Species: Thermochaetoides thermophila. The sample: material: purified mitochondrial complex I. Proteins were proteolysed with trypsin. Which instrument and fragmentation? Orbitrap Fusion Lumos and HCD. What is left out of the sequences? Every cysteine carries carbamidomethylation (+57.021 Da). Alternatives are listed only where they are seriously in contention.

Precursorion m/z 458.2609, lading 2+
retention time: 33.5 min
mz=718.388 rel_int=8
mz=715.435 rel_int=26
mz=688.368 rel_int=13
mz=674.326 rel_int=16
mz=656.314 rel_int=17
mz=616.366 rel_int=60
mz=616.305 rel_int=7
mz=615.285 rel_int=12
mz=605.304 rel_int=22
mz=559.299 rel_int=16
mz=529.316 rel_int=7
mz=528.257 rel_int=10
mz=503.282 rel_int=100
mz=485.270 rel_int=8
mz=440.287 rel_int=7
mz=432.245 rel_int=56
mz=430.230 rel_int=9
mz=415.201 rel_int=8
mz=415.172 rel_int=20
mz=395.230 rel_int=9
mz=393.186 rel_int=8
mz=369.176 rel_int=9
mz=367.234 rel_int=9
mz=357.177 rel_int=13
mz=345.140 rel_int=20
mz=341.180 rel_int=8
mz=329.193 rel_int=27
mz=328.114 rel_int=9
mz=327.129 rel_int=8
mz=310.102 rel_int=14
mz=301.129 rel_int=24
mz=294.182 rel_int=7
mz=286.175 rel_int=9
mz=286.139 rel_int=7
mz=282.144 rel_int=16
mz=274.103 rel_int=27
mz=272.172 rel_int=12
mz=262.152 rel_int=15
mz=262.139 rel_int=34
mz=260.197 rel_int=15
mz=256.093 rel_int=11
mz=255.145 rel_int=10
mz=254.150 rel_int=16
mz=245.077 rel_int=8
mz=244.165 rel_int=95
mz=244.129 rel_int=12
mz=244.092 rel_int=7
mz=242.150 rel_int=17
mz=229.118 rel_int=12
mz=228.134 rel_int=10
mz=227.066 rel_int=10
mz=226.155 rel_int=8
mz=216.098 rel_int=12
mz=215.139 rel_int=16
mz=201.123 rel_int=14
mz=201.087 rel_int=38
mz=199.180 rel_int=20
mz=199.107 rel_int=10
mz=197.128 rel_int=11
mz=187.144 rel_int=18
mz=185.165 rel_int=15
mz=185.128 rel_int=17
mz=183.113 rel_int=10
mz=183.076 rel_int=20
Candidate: EAVLAGLDK
Posterior probability: 0.99
Modifications: none; Theoretical neutral mass: 914.5073 Da; Error: -0.1 ppm; Protein: Putative cell fusion protein (CTHT_0014600, G0S1S1)
Ion assignments: 262.14 (y(2)), 432.25 (y(4)), 503.28 (y(5)), 616.37 (y(6)), 715.44 (y(7)), 201.09 (b(2)), 244.13 (y(2)-H2O), 485.27 (y(5)-H2O), 183.08 (b(2)-H2O), 282.14 (b(3)-H2O), 395.23 (b(4)-H2O), 242.15 (internal LAG), 286.14 (internal GLD), 357.18 (internal AGLD)
Likely interfering peptide: YHNIQIFEGPR (3+), giving 272.17 (y(2)), 301.13 (b(2)), 329.19 (y(3)), 415.17 (b(3)), 528.26 (b(4)), 605.30 (y(5)), 656.31 (b(5)), 718.39 (y(6))